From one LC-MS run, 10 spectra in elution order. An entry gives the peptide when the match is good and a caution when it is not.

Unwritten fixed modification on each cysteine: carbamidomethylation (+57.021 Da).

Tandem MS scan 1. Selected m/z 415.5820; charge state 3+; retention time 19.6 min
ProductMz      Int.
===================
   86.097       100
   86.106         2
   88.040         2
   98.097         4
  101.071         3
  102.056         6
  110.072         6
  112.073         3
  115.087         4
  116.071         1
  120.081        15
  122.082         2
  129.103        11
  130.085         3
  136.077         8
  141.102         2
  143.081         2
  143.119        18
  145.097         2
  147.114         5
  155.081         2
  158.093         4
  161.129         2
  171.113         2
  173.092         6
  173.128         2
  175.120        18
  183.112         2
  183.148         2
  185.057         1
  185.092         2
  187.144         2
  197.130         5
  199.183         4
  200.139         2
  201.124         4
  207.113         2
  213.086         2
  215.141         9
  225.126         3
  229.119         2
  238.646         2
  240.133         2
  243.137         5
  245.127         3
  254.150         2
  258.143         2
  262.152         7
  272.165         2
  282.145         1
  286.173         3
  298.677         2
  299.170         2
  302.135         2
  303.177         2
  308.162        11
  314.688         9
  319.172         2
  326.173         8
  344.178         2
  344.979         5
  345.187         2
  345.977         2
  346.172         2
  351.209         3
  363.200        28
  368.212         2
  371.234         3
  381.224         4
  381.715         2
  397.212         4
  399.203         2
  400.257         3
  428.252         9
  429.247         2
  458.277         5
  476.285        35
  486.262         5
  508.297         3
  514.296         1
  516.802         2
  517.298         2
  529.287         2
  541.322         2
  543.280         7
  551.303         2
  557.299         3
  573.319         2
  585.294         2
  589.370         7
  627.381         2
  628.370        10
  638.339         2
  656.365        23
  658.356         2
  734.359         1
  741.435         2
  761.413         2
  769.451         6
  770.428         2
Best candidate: VEK[Methyl]DGLILTSR (0.50); VE[Methyl]KDGLILTSR (0.30); VEKD[Methyl]GLILTSR (0.05)
Precursor neutral mass: 1243.724 Da
Peak assignments for the first candidate: 86.097: imm L/I, 88.040: imm D, 102.056: imm E, 143.119: internal-GL-CO, 158.093: y1-NH3, 171.113: internal-GL, 175.120: y1, 187.144: internal-LT-CO, 197.130: internal-LT-H2O, 201.124: a2, 215.141: internal-LT, 229.119: b2, 238.646: y4^2, 245.127: y2-NH3, 262.152: y2, 345.187: y3-H2O, 346.172: y3-NH3, 363.200: y3, 371.234: b3, 428.252: internal-K[Methyl]DGL, 429.247: y8-NH3^2, 458.277: y4-H2O, 476.285: y4, 486.262: b4, 543.280: b5, 589.370: y5, 628.370: a6, 656.365: b6, 769.451: b7

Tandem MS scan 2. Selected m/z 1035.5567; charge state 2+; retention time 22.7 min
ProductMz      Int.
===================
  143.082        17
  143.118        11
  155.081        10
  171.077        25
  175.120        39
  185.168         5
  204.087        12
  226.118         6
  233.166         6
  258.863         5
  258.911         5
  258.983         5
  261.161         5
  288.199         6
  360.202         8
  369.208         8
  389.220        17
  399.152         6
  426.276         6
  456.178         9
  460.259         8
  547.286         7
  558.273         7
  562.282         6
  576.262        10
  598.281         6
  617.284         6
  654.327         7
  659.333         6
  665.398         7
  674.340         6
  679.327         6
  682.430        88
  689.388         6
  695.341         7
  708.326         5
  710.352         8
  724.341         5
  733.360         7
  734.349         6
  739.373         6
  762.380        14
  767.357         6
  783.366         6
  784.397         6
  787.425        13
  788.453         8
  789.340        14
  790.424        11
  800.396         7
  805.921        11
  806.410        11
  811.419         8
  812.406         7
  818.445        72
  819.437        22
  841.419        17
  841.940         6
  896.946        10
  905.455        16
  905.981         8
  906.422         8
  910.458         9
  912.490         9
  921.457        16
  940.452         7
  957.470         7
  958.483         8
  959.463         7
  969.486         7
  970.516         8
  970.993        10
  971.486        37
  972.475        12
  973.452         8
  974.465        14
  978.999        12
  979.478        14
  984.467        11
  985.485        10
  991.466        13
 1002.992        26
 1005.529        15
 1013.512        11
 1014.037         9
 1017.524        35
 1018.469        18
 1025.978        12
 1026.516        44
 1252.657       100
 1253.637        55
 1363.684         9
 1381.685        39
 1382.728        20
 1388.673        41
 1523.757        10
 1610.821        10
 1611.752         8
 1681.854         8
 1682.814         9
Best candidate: IFQASK[Methyl]EPENTEPPTVIR (0.90)
Chemical formula: C92H148N24O30
Precursor neutral mass: 2069.099 Da
Peak assignments: 175.120: y1, 233.166: a2, 261.161: b2, 288.199: y2, 389.220: b3, 460.259: b4, 547.286: b5, 665.398: y6-NH3, 682.430: y6, 689.388: b6, 734.349: b13-H2O^2, 783.366: b14-NH3^2, 805.921: y14^2, 818.445: b7, 896.946: y16-NH3^2, 905.455: y16^2, 978.999: y17^2, 1026.516: b9-H2O, 1252.657: y11, 1363.684: y12-H2O, 1381.685: y12, 1388.673: b12, 1610.821: y14, 1681.854: y15

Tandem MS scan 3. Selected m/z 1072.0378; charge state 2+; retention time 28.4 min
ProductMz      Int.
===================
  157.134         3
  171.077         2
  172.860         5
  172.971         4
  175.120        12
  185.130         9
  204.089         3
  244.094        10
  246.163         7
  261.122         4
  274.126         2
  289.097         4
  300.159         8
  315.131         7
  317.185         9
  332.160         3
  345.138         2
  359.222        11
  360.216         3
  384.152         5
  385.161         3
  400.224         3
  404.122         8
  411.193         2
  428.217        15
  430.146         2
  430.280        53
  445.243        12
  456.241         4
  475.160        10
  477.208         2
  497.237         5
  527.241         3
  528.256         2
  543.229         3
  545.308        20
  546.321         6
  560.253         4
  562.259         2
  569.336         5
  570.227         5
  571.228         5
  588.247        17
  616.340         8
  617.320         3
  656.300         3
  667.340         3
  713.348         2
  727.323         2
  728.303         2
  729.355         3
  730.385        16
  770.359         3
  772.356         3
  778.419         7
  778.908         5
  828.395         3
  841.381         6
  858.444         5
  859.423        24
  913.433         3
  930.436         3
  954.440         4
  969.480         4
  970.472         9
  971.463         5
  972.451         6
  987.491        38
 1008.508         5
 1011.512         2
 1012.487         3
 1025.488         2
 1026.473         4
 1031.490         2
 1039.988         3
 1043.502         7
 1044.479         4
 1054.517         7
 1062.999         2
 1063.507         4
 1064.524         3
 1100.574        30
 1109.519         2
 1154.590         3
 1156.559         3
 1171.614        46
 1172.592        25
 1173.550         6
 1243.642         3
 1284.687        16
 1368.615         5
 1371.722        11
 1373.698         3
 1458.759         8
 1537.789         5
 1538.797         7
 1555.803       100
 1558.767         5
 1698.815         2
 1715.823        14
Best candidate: IADQCPSSLAIQENAN[Deamidated]ALAR (0.99)
Chemical formula: C88H147N27O33S
Precursor neutral mass: 2142.061 Da
Peak assignments: 157.134: a2, 175.120: y1, 185.130: b2, 244.094: internal-DQ, 289.097: internal-QC, 300.159: b3, 315.131: internal-ADQ, 400.224: a4, 411.193: b4-NH3, 428.217: b4, 430.280: y4, 475.160: internal-ADQC, 545.308: y5, 560.253: a5, 569.336: internal-PSSLAI, 570.227: b5-H2O, 571.228: b5-NH3, 588.247: b5, 616.340: y6, 713.348: y7-NH3, 730.385: y7, 778.419: y15^2, 859.423: y8, 913.433: y17-H2O^2, 954.440: b9-H2O, 969.480: y9-H2O, 970.472: y9-NH3, 971.463: y18-NH3^2, 972.451: b9, 987.491: y9, 1025.488: b10-H2O, 1026.473: b10-NH3, 1043.502: b10, 1063.507: parent-NH3^2, 1100.574: y10, 1154.590: y11-NH3, 1156.559: b11, 1171.614: y11, 1284.687: y12, 1371.722: y13, 1458.759: y14, 1537.789: y15-H2O, 1538.797: y15-NH3, 1555.803: y15, 1698.815: y16-NH3, 1715.823: y16

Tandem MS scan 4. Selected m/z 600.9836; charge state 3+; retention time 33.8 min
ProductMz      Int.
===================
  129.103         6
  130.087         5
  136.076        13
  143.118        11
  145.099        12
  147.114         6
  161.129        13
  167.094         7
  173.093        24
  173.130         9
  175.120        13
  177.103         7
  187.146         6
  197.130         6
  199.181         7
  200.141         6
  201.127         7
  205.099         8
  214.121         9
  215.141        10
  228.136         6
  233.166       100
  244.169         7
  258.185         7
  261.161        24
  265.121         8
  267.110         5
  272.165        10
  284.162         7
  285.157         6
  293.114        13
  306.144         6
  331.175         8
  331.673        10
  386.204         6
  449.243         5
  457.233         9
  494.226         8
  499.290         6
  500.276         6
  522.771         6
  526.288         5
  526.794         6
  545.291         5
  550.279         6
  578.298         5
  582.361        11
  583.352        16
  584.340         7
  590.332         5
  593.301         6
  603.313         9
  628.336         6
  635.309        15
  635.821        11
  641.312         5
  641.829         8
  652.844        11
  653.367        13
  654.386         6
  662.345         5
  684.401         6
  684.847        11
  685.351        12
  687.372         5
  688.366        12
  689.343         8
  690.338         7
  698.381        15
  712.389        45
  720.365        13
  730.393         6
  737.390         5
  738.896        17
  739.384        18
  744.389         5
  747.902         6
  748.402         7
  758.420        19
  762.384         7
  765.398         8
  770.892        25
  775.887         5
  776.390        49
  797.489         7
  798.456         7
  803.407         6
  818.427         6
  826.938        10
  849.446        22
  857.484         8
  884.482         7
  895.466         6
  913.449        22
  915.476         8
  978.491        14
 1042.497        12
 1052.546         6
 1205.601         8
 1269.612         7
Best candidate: FLTAVNLEHPEM[Oxidation]LE[Methyl]K (0.65); FLTAVNLEHPE[Methyl]M[Oxidation]LEK (0.20); FLTAVNLEHPEM[Oxidation]LEK[Methyl] (0.05); something else (0.10)
Precursor neutral mass: 1799.929 Da
Peak assignments for the first candidate: 129.103: y1-H2O, 130.087: y1-NH3, 147.114: y1, 233.166: a2, 261.161: b2, 272.165: y2-H2O, 285.157: internal-AVN, 386.204: internal-TAVN, 457.233: y7^2, 578.298: y9^2, 603.313: y10-CH4SO^2, 635.309: y10^2, 652.844: y11-CH4SO^2, 684.847: y11^2, 685.351: y11^2 iso1, 688.366: y12-CH4SO^2, 712.389: y6-CH4SO, 720.365: y12^2, 738.896: y13-CH4SO^2, 762.384: y13-NH3^2, 770.892: y13^2, 776.390: y6, 818.427: y14-H2O^2, 849.446: y7-CH4SO, 913.449: y7, 978.491: y8-CH4SO, 1042.497: y8, 1269.612: y10

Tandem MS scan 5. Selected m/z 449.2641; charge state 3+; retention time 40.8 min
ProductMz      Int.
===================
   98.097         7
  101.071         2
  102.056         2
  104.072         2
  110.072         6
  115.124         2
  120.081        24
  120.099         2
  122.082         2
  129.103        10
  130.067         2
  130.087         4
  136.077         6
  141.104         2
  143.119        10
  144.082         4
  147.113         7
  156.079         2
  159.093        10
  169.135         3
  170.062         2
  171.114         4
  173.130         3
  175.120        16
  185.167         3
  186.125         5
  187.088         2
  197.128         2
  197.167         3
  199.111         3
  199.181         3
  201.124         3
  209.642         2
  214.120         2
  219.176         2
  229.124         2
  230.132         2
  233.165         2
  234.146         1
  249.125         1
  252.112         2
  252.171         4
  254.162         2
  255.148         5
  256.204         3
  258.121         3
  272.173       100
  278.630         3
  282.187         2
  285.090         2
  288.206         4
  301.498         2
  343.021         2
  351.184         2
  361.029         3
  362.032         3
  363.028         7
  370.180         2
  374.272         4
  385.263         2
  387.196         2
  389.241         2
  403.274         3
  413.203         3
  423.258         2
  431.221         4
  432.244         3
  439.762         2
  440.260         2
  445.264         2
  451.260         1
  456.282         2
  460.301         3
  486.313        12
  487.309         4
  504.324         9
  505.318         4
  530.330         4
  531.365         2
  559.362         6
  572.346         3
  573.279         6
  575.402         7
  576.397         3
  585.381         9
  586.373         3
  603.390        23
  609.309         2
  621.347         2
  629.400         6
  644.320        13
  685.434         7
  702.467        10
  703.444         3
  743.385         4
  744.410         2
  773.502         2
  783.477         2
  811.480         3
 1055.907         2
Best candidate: K[Methyl]LFTVVAWDPR (0.90)
Chemical formula: C65H100N16O15
Precursor neutral mass: 1344.770 Da
Peak assignments: 115.124: a1, 120.081: imm F, 143.119: internal-VA-CO, 159.093: imm W, 171.114: internal-VA, 173.130: internal-TV-CO, 175.120: y1, 201.124: internal-TV, 249.125: internal-FT, 254.162: y2-H2O, 255.148: y2-NH3, 256.204: b2, 272.173: y2, 278.630: y4-NH3^2, 370.180: y3-NH3, 385.263: b3-H2O, 387.196: y3, 403.274: b3, 486.313: b4-H2O, 504.324: b4, 573.279: y4, 585.381: b5-H2O, 586.373: b5-NH3, 603.390: b5, 644.320: y5, 685.434: b6-NH3, 702.467: b6, 743.385: y6, 773.502: b7

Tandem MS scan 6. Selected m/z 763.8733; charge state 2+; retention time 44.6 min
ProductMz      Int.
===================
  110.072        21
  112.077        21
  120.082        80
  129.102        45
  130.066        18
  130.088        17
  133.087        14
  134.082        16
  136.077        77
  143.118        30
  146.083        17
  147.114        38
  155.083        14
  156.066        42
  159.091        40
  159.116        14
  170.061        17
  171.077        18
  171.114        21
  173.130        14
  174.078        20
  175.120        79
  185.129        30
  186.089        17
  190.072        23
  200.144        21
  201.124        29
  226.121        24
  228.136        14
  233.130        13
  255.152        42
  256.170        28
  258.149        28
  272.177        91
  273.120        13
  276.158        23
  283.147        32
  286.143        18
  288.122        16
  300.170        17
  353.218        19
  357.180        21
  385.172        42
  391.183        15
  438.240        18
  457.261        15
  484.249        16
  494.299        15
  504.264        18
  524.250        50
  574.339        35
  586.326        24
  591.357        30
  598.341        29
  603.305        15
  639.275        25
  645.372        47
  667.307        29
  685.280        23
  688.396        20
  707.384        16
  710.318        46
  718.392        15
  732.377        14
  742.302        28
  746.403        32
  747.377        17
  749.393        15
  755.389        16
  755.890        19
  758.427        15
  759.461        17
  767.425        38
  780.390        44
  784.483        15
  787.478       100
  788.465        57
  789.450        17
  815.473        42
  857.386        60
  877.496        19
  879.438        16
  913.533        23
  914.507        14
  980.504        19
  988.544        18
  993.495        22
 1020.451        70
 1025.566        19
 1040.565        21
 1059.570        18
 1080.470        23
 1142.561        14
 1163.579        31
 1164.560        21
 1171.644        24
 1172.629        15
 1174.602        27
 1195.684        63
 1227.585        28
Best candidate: WLSM[Oxidation]NVLM[Dioxidation]LDEK (0.40); something else (0.60)
Precursor neutral mass: 1525.732 Da
Peak assignments: 129.102: y1-H2O, 130.088: y1-NH3, 147.114: y1, 159.091: imm W, 258.149: y2-H2O, 272.177: a2, 276.158: y2, 300.170: b2, 391.183: y3, 504.264: y4, 667.307: y5, 780.390: y6, 879.438: y7, 993.495: y8

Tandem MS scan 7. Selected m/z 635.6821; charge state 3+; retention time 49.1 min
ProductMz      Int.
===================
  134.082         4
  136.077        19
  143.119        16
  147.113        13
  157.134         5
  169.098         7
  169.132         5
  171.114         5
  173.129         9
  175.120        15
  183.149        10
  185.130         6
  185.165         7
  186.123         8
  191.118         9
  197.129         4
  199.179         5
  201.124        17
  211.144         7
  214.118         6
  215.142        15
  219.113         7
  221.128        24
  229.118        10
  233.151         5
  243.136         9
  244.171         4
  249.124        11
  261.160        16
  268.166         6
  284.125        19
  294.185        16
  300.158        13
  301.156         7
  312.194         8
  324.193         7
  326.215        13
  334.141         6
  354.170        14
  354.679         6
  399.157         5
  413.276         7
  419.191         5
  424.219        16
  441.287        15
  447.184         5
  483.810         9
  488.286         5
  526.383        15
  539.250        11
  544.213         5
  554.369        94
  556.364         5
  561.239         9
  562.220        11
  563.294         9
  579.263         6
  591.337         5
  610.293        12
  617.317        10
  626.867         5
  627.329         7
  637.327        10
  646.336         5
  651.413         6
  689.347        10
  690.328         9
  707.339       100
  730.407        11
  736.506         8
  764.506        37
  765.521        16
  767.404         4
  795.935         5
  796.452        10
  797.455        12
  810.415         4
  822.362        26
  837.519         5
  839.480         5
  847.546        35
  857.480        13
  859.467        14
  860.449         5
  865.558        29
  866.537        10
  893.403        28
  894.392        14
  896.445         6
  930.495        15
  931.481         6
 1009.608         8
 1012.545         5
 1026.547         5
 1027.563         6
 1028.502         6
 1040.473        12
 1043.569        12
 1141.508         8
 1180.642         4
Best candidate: K[Methyl]QGLLPLTFADPADYNK (0.90)
Chemical formula: C88H137N21O26
Precursor neutral mass: 1904.024 Da
Peak assignments: 136.077: imm Y, 143.119: internal-GL-CO, 147.113: y1, 169.098: internal-PA, 171.114: internal-GL, 183.149: internal-LP-CO, 191.118: internal-FA-CO, 197.129: internal-LT-H2O, 211.144: internal-LP, 215.142: internal-LT, 219.113: internal-FA, 221.128: internal-TF-CO, 249.124: internal-TF, 261.160: y2, 284.125: internal-ADP, 294.185: internal-PLT-H2O, 312.194: internal-PLT, 326.215: b6^2, 334.141: internal-FAD, 354.170: y6^2, 424.219: y3, 441.287: b4, 539.250: y4, 554.369: b5, 591.337: b11-NH3^2, 610.293: y5, 651.413: b6, 707.339: y6, 736.506: a7, 764.506: b7, 822.362: y7, 847.546: b8-H2O, 865.558: b8, 893.403: y8, 1040.473: y9, 1141.508: y10

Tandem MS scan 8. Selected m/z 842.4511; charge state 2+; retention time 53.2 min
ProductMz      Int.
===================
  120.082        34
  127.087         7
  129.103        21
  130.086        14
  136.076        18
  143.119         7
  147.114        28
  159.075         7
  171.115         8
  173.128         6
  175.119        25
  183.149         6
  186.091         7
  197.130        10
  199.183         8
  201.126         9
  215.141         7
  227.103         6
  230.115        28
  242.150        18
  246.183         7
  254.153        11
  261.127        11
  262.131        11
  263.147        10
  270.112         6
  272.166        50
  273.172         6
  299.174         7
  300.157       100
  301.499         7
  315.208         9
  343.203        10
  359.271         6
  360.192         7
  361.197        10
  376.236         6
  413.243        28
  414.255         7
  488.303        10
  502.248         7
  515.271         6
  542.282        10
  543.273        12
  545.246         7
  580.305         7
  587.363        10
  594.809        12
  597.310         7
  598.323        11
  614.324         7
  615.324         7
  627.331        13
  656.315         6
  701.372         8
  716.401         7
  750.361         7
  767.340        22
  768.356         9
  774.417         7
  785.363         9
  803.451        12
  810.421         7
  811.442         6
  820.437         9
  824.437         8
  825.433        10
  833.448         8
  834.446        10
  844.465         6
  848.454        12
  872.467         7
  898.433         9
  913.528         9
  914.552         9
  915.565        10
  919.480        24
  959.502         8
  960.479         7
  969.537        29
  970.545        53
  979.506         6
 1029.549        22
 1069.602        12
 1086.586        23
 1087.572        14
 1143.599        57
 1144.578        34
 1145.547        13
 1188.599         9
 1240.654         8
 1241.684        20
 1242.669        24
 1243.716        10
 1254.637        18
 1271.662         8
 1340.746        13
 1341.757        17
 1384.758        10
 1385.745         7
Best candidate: [Formyl]-TGILQGGPESEVELVK (0.75); something else (0.25)
Precursor neutral mass: 1682.888 Da
Peak assignments: 129.103: y1-H2O, 130.086: y1-NH3, 147.114: y1, 159.075: a2, 246.183: y2, 272.166: a3, 299.174: internal-LQG, 300.157: b3, 359.271: y3, 413.243: b4, 488.303: y4, 515.271: y9^2, 580.305: b6-H2O, 598.323: b6, 627.331: y12-H2O^2, 803.451: y7, 833.448: parent-H2O^2, 1029.549: y9, 1086.586: y10, 1143.599: y11, 1254.637: y12-NH3, 1271.662: y12, 1384.758: y13

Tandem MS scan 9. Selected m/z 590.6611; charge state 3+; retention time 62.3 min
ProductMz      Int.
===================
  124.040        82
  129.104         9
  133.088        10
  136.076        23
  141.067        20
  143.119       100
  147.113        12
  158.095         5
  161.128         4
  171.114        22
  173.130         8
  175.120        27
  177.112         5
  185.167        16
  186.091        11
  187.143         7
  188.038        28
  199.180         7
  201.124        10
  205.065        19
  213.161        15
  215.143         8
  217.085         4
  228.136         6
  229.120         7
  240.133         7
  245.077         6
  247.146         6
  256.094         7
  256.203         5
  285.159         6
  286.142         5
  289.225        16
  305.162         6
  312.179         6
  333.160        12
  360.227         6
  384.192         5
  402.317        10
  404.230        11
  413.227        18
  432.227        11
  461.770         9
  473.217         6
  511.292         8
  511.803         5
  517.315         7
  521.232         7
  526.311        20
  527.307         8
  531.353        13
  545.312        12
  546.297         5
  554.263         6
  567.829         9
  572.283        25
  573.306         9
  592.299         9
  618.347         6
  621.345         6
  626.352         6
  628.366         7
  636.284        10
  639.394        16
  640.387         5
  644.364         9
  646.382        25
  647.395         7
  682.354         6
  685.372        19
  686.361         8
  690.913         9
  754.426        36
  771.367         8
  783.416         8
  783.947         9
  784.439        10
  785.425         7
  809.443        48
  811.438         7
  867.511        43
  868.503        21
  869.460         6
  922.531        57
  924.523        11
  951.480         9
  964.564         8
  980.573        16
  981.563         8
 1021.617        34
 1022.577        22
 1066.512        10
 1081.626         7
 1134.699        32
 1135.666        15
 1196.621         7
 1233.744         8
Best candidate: GM[Oxidation]GGAFVLVLYDEIK[Methyl]K (0.65); GM[Oxidation]GGAFVLVLYDELK[Methyl]K (0.15); GM[Oxidation]GGAFVLVLYDEIKK[Methyl] (0.10)
Precursor neutral mass: 1768.961 Da
Peak assignments for the first candidate: 129.104: y1-H2O, 136.076: imm Y, 141.067: b2-CH4SO, 147.113: y1, 205.065: b2, 289.225: y2, 333.160: internal-GGAF, 360.227: internal-FVL, 461.770: y7^2, 473.217: b6-CH4SO, 531.353: y4, 572.283: b7-CH4SO, 628.366: y5-H2O, 636.284: b7, 646.382: y5, 685.372: b8-CH4SO, 690.913: y11^2, 784.439: b9-CH4SO, 809.443: y6, 922.531: y7, 1233.744: y10

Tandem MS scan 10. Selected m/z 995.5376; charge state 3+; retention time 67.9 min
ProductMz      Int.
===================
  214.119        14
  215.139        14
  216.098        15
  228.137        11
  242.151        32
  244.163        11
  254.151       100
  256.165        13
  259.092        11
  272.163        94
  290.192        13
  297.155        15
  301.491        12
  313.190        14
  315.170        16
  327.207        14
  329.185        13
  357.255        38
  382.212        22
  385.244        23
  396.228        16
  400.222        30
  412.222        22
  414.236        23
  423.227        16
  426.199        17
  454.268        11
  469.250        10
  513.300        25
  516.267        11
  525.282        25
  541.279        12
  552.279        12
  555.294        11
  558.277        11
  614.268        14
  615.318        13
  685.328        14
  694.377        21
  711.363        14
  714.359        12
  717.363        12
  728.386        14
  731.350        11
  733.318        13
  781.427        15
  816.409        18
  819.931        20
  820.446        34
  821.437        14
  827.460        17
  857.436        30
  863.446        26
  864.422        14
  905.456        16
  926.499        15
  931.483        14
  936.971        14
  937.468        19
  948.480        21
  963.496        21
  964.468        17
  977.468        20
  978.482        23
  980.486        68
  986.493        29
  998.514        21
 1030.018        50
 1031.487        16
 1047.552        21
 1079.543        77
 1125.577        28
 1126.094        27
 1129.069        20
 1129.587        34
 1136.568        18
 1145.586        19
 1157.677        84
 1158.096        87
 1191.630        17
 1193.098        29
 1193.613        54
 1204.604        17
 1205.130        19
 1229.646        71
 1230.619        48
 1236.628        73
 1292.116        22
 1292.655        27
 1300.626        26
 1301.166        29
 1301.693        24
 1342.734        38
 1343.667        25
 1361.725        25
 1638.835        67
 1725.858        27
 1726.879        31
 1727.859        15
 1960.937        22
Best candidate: ISALQSAGVVVSM[Oxidation]SPAQLGTTIYK[Methyl]EFEK (0.65); ISALQSAGVVVSM[Oxidation]SPAQLGTTIYKE[Methyl]FEK (0.20); something else (0.15)
Precursor neutral mass: 2983.591 Da
Peak assignments for the first candidate: 216.098: internal-SAG, 244.163: a3, 254.151: b3-H2O, 256.165: internal-GVV, 272.163: b3, 297.155: internal-PAQ, 385.244: b4, 423.227: y3, 513.300: b5, 615.318: y10^2, 694.377: y5, 711.363: b8-NH3, 728.386: b8, 819.931: y14^2, 827.460: b9, 857.436: y6, 863.446: y15^2, 936.971: y16^2, 937.468: y16^2 iso1, 948.480: y17-CH4SO^2, 980.486: y17^2, 1030.018: y18^2, 1047.552: y19-CH4SO^2, 1079.543: y19^2, 1229.646: y10, 1236.628: y23^2, 1342.734: y11

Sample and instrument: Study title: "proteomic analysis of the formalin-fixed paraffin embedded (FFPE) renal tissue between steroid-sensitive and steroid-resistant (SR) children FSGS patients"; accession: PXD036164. In terms of species, the sample is from Homo sapiens. Sample conditions: material: kidney biopsy, formalin-fixed paraffin-embedded; clinical group: focal segmental glomerulosclerosis (children). Peptides were produced with trypsin as the protease. Acquisition details: instrument Q Exactive HF, fragmentation HCD.